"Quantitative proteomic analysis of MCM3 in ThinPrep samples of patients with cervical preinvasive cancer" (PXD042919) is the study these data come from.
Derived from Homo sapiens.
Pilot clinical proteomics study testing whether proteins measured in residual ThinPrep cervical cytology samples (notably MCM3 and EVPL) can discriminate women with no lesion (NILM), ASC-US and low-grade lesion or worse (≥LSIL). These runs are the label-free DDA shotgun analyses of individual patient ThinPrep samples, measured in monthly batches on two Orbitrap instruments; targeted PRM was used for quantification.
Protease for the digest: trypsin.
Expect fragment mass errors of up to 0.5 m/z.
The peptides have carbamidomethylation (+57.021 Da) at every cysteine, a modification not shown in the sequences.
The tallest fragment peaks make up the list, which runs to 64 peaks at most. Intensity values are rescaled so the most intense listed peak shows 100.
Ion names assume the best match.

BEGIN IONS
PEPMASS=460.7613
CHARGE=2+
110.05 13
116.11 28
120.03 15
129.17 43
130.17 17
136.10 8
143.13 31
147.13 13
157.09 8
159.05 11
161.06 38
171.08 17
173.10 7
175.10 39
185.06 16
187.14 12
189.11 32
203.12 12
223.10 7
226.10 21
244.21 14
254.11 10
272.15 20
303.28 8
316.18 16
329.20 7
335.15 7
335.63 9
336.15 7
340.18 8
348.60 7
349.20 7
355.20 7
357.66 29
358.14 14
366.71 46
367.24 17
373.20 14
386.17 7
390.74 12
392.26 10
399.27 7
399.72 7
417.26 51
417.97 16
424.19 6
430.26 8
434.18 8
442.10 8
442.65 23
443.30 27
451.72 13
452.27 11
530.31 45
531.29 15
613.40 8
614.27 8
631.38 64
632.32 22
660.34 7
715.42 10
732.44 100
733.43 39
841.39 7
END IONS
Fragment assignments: y1-H2O 157.09, a2 161.06, b2-H2O 171.08, y1 175.10, b2 189.11, b3-H2O 272.15, y2 303.28, y5²⁺ 316.18, y6²⁺ 366.71, b4-H2O 373.20, y3-H2O 399.27, y3 417.26, prec-H2O²⁺ 451.72, y4 530.31, y4 13C 531.29, y5-H2O 613.40, y5 631.38, y5 13C 632.32, y6-NH3 715.42, y6 732.44, y6 13C 733.43
First choice: STTTLNKR (confident)
PTMs: none; Chemical formula: C37H69N13O14; Monoisotopic mass: 919.5087 Da; Mass error: -0.7 ppm; Matched intensity: 52%; Bond coverage: 6 of 7; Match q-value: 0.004; Neutral mass: 919.508 Da